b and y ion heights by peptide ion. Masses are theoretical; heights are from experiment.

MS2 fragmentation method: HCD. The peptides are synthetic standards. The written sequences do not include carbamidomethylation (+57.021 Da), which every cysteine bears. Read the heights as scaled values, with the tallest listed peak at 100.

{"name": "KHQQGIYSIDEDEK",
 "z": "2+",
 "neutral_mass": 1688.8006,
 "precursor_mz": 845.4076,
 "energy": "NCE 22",
 "peaks": [[266.161,10,"b2"],[276.155,24,"y2"],[520.225,18,"y4"],[635.252,8,"y5"],[707.833,6,"b12^2+"],[772.355,9,"b13^2+"],[781.360,100,"y13^2+"],[998.431,9,"y8"],[1055.563,6,"b9"],[1170.590,14,"b10"],[1414.660,13,"b12"],[1424.654,10,"y12"]]}

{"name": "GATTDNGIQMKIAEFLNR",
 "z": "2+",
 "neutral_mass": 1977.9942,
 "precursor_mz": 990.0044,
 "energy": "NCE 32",
 "peaks": [[175.119,49,"y1"],[230.114,5,"b3"],[289.162,10,"y2"],[402.246,20,"y3"],[549.314,55,"y4"],[678.357,32,"y5"],[710.392,7,"y12^2+"],[749.394,100,"y6"],[767.414,28,"y13^2+"],[858.395,7,"b9"],[862.478,73,"y7"],[925.975,18,"y16^2+"],[1121.614,43,"y9"],[1230.615,6,"b12"],[1249.672,71,"y10"],[1419.778,17,"y12"],[1533.821,18,"y13"]]}

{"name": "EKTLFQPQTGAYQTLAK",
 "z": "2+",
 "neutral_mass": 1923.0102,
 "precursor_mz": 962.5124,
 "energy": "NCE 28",
 "peaks": [[147.113,4,"y1"],[218.150,8,"y2"],[258.145,8,"b2"],[331.234,4,"y3"],[359.193,7,"b3"],[432.282,6,"y4"],[472.277,7,"b4"],[560.340,4,"y5"],[589.314,3,"y11^2+"],[619.345,9,"b5"],[653.344,1,"y12^2+"],[723.404,5,"y6"],[747.404,26,"b6"],[794.441,2,"y7"],[797.399,3,"b14^2+"],[833.944,3,"y15^2+"],[844.456,1,"b7"],[851.462,7,"y8"],[853.941,2,"b15^2+"],[889.460,3,"b16^2+"],[897.991,2,"y16^2+"],[952.510,7,"y9"],[972.515,2,"b8"],[1073.563,3,"b9"],[1080.568,3,"y10"],[1177.621,100,"y11"],[1201.621,2,"b11"],[1305.680,13,"y12"],[1364.684,1,"b12"],[1452.748,13,"y13"],[1492.743,1,"b13"],[1565.832,3,"y14"],[1593.791,1,"b14"],[1666.880,2,"y15"]]}

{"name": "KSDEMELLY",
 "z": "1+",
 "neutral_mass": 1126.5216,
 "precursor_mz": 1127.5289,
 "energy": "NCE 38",
 "peaks": [[182.081,9,"y1"],[216.134,28,"b2"],[331.161,100,"b3"],[460.204,48,"b4"],[591.244,55,"b5"],[720.287,83,"b6"],[833.371,51,"b7"]]}

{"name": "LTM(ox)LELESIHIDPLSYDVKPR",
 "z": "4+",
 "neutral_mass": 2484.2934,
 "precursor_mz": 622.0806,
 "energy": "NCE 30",
 "peaks": [[175.119,5,"y1"],[200.637,2,"y3^2+"],[215.139,81,"b2"],[250.171,44,"y4^2+"],[272.172,34,"y2"],[307.685,11,"y5^2+"],[362.174,34,"b3"],[389.216,24,"y6^2+"],[400.267,28,"y3"],[432.732,25,"y7^2+"],[475.258,8,"b4"],[480.593,31,"y12^3+"],[489.274,2,"y8^2+"],[499.335,41,"y4"],[518.288,7,"y13^3+"],[537.801,100,"y9^2+"],[547.298,21,"y14^3+"],[590.312,21,"y15^3+"],[592.305,6,"b10^2+"],[595.314,24,"y10^2+"],[604.301,13,"b5"],[614.362,47,"y5"],[628.007,47,"y16^3+"],[651.856,24,"y11^2+"],[671.021,62,"y17^3+"],[706.361,7,"b12^2+"],[708.716,74,"y18^3+"],[717.385,3,"b6"],[720.386,48,"y12^2+"],[754.887,4,"b13^2+"],[757.728,44,"y19^3+"],[776.928,6,"y13^2+"],[777.425,31,"y6"],[791.410,18,"y20^3+"],[811.429,5,"b14^2+"],[820.444,26,"y14^2+"],[846.428,8,"b7"],[864.457,50,"y7"],[884.965,26,"y15^2+"],[941.507,41,"y16^2+"],[977.541,6,"y8"],[1006.028,29,"y17^2+"],[1062.570,22,"y18^2+"],[1074.594,36,"y9"],[1189.621,15,"y10"],[1302.705,5,"y11"]]}

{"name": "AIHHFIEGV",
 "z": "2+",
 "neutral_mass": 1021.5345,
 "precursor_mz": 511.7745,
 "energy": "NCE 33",
 "peaks": [[118.086,54,"y1"],[175.108,62,"y2"],[185.128,6,"b2"],[303.661,18,"b5^2+"],[304.150,5,"y3"],[322.187,34,"b3"],[360.203,12,"b6^2+"],[424.724,11,"b7^2+"],[453.235,9,"b8^2+"],[459.246,53,"b4"],[606.315,100,"b5"],[701.362,7,"y6"],[719.399,36,"b6"],[838.421,13,"y7"],[848.441,19,"b7"],[905.463,12,"b8"]]}

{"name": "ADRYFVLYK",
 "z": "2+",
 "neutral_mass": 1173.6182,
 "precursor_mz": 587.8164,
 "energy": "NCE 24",
 "peaks": [[310.176,56,"y2"],[343.172,2,"b3"],[376.690,3,"b6^2+"],[423.260,17,"y3"],[433.232,6,"b7^2+"],[494.784,43,"y7^2+"],[522.329,2,"y4"],[653.304,3,"b5"],[669.397,2,"y5"],[752.373,38,"b6"],[832.460,6,"y6"],[865.457,100,"b7"],[1028.520,66,"b8"]]}

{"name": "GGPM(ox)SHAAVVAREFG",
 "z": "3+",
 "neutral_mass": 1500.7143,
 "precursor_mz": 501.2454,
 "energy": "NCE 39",
 "peaks": [[115.050,20,"b2"],[212.103,6,"b3"],[223.108,5,"y2"],[292.118,10,"b6^2+"],[327.637,4,"b7^2+"],[339.682,2,"y6^2+"],[352.150,2,"y3"],[363.155,4,"b8^2+"],[508.251,13,"y4"],[528.783,10,"y10^2+"],[572.299,2,"y11^2+"],[579.289,77,"y5"],[583.229,6,"b6"],[645.817,3,"y12^2+"],[654.266,4,"b7"],[678.357,100,"y6"],[694.343,3,"y13^2+"],[725.304,8,"b8"],[777.425,51,"y7"],[848.462,45,"y8"],[919.500,29,"y9"],[1056.558,5,"y10"],[1143.591,5,"y11"]]}

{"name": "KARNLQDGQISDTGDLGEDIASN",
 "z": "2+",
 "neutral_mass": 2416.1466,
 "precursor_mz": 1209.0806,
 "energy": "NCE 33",
 "peaks": [[133.061,8,"y1"],[291.130,8,"y3"],[356.240,11,"b3"],[583.367,17,"b5"],[711.426,24,"b6"],[800.390,58,"b15^2+"],[826.453,100,"b7"],[856.932,13,"b16^2+"],[883.474,15,"b8"],[949.964,15,"b18^2+"],[1007.477,91,"b19^2+"],[1011.533,40,"b9"],[1064.019,9,"b20^2+"],[1124.617,37,"b10"],[1211.649,10,"b11"],[1326.676,19,"b12"]]}